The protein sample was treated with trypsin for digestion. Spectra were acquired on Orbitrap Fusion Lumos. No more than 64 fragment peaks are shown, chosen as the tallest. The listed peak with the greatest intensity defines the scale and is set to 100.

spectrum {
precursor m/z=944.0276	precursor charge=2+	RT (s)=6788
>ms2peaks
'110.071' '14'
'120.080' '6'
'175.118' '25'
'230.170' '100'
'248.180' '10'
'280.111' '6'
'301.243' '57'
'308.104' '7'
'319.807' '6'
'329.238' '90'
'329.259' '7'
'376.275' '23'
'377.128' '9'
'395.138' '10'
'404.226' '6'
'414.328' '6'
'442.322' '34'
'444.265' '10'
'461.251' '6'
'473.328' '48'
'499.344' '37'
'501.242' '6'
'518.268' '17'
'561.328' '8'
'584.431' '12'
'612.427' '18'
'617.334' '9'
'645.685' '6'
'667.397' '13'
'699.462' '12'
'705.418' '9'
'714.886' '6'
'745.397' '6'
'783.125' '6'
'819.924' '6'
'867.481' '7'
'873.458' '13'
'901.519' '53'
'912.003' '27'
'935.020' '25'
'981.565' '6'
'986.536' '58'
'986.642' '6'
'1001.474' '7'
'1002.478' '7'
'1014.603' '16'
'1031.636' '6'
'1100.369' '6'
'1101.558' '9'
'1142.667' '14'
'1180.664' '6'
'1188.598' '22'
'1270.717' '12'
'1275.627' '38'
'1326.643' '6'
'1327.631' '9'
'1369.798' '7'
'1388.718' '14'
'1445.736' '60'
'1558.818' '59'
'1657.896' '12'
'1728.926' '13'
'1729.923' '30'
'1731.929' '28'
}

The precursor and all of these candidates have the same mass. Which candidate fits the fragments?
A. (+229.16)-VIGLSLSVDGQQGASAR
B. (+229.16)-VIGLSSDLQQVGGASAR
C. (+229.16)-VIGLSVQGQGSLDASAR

B, namely (+229.16)-VIGLSSDLQQVGGASAR.

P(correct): 0.99
Ion assignments:
y1 175.118
y4 404.226
y5 461.251
y6 518.268
y7 617.334
y8 745.397
y9 873.458
y10 986.536
y11 1101.558
y12 1188.598
y13 1275.627
y14 1388.718
y15 1445.736
y16 1558.818
b1 329.238
b2 442.322
b3 499.344
b4 612.427
b5 699.462
b7 901.519
b8 1014.603
b9 1142.667
b10 1270.717
b11 1369.798
y6-NH3 501.242
a1 301.243
a2 414.328
a4 584.431
precursor-H2O 2+ 935.020
cleaved tag 230.170